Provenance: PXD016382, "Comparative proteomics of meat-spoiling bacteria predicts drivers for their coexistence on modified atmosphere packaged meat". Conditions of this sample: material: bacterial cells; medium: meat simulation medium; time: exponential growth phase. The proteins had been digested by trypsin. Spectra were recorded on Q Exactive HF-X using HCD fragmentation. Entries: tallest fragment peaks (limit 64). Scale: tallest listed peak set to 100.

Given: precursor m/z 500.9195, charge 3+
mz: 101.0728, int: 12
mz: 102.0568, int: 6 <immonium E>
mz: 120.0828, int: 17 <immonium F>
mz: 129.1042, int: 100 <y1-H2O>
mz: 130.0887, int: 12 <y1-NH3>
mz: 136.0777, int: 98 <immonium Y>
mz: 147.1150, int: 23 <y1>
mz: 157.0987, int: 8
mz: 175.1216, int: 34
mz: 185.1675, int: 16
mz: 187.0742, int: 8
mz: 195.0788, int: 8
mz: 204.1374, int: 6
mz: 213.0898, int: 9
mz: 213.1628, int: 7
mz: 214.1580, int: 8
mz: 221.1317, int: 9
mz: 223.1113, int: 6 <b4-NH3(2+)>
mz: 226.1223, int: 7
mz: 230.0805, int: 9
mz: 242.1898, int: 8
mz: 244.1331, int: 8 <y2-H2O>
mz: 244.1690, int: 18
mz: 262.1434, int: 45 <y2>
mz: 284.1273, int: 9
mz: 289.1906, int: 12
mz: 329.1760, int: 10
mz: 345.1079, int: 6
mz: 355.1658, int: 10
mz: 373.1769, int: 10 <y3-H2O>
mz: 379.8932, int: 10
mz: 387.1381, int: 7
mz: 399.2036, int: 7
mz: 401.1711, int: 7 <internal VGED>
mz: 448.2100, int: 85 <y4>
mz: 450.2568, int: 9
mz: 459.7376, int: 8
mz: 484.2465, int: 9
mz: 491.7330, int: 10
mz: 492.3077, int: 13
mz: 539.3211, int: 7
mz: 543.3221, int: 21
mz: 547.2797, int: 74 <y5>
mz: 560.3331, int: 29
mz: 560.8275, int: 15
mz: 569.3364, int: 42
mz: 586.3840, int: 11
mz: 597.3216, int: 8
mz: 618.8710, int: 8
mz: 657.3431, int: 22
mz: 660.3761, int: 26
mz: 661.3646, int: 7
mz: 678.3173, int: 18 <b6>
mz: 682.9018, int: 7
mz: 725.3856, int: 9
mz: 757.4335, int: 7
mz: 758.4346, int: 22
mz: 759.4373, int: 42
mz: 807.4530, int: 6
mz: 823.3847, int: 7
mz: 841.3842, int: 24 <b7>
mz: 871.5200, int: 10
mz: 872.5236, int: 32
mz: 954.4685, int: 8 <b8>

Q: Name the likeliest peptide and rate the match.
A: FKADESYLVGEDK
Estimated confidence: 0.99

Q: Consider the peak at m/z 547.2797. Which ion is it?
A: m/z 547.2797 is labelled y5, which refers to the last 5 residues (VGEDK), charge 1+.

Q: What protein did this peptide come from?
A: Pyruvate carboxylase (CNY62_02285, A0A1D2LTM3, Brochothrix thermosphacta), residues 45 to 57; it is shared, with other genes numbering 1.

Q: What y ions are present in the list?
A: y1, y2, y4 and y5.

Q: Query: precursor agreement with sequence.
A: The mass error is +14.8 ppm, as the calculated m/z is 500.9121.